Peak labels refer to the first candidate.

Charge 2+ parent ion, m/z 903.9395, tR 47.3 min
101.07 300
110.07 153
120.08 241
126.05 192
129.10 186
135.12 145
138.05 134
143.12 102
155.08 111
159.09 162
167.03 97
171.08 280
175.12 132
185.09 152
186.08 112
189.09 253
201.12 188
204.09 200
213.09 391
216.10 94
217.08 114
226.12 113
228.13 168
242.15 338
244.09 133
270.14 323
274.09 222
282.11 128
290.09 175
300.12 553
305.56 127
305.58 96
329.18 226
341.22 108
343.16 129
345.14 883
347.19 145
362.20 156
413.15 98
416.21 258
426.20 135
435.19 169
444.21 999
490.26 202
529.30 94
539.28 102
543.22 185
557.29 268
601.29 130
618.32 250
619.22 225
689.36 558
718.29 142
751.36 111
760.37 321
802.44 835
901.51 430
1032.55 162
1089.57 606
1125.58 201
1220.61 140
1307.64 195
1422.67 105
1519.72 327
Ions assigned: immonium Q at 101.07; y1-H2O at 129.10; b2-H2O at 171.08; b2 at 189.09; b3-H2O at 270.14; int(PDS-H2O) at 282.11; int(PDS) at 300.12; y3 at 362.20; y4 at 490.26; y5-NH3 at 601.29; y5 at 618.32; int(PDSMGM) at 619.22; y6 at 689.36; y14-H2O 2+ at 751.36; y14 2+ at 760.37; y7 at 802.44; y8 at 901.51; y9 at 1032.55; y10 at 1089.57; y11 at 1220.61; y12 at 1307.64; y13 at 1422.67; y14 at 1519.72
Potential peptides:
1. TSVPDSMGMVLAQQNTK	0.99
Precursor mass error: -0.4 ppm
Explained intensity: 45%
Bonds covered: 13 of 16
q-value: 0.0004
Cleavage: one end was not made by the enzyme
Stretches of unproven order: T1-S2, N15-K17

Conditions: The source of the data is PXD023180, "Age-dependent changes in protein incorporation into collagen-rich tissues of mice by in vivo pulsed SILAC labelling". Species of origin: Mus musculus. The sample: treatment: pulsed SILAC heavy lysine diet. Digestion enzyme: trypsin. MS2 fragmentation method: HCD.